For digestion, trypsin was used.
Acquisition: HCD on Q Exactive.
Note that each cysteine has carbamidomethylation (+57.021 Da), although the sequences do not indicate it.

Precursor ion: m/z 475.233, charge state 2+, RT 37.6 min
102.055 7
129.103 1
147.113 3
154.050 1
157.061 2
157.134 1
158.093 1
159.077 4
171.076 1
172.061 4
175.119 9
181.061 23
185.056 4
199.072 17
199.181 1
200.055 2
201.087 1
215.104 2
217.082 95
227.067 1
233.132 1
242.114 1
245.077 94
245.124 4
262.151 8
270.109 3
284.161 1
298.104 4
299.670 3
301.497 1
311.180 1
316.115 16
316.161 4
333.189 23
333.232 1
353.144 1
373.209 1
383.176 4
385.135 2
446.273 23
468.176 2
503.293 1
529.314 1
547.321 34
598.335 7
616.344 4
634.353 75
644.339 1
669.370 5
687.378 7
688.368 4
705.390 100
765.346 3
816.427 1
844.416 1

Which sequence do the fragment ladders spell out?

Precursor at m/z 475.233 and 2+, hence neutral mass 948.451 Da.

The y ladder begins at 19.018 (water plus a proton) and is read from the C-terminus:
y1 175.119: +156.101 = R
y2 262.151: +87.032 = S
y3 333.189: +71.038 = A
y4 446.273: +113.084 = L/I
y5 547.321: +101.048 = T
y6 634.353: +87.032 = S
y7 705.390: +71.037 = A
MH+ - last y ion: 244.07 = maybe D + E, or M(+15.99) + P; order not shown

b series, N-terminal end first, starting from the mass of a proton (1.007):
b2 245.077: +244.070 = maybe D + E, or M(+15.99) + P; order not shown
b3 316.115: +71.038 = A

Partial sequence: (244.070 Da)ASTLASR. I and L are not distinguished.

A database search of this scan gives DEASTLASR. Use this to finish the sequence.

DE weighs 244.070, for the gap of 244.070.
The whole peptide comes to 948.451 Da, against 948.451 measured.

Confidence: very high, 99%
Assignments: 102.055 = imm(E), 158.093 = y1-NH3, 159.077 = AS internal, 175.119 = y1, 201.087 = EA internal, 217.082 = a2, 227.067 = b2-H2O, 245.077 = b2, 245.124 = y2-NH3, 262.151 = y2, 298.104 = b3-H2O, 316.115 = b3, 316.161 = y3-NH3, 333.189 = y3, 373.209 = ASTL internal, 385.135 = b4-H2O, 446.273 = y4, 529.314 = y5-H2O, 547.321 = y5, 616.344 = y6-H2O, 634.353 = y6, 687.378 = y7-H2O, 688.368 = y7-NH3, 705.390 = y7, 816.427 = y8-H2O